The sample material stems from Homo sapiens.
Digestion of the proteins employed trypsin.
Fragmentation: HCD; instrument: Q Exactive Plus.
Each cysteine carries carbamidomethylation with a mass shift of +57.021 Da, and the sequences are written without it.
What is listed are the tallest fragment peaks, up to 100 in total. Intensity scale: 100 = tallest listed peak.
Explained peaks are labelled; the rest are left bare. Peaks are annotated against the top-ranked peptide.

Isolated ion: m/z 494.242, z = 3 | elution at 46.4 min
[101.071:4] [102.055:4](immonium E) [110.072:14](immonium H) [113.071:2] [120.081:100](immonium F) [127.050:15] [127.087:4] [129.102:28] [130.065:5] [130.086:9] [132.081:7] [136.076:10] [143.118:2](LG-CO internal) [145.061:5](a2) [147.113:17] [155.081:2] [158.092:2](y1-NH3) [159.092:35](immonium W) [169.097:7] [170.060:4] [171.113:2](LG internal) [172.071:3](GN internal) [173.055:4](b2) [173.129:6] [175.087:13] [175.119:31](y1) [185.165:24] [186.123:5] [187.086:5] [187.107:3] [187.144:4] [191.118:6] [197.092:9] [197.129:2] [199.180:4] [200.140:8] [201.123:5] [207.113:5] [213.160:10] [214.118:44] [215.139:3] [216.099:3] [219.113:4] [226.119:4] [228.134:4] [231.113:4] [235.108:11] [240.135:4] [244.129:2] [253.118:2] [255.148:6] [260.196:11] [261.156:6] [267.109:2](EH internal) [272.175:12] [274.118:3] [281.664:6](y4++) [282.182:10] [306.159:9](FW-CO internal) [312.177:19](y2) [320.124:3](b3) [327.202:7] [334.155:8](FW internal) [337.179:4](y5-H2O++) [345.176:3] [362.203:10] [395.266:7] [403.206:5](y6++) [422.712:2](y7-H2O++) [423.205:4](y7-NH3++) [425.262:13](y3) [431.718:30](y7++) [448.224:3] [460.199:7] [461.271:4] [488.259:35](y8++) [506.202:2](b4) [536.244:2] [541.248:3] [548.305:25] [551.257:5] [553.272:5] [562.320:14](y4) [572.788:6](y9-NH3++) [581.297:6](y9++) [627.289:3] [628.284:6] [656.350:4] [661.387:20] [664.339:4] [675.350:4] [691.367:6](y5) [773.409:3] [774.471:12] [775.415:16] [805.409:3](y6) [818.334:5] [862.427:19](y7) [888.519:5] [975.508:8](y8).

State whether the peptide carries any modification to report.
The answer is no.

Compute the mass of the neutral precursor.
The calculation (m/z − 1.00728) × 3 returns 1479.704 Da.

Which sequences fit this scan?
GDFWLGNEHIHR
Certainty: confident

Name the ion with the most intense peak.
Peak at m/z 120.081, assigned immonium F: the immonium ion of phenylalanine.

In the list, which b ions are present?
b2, b3 and b4.

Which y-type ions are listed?
y1, y2, y3, y4, y5, y6, y7, y8 and y9.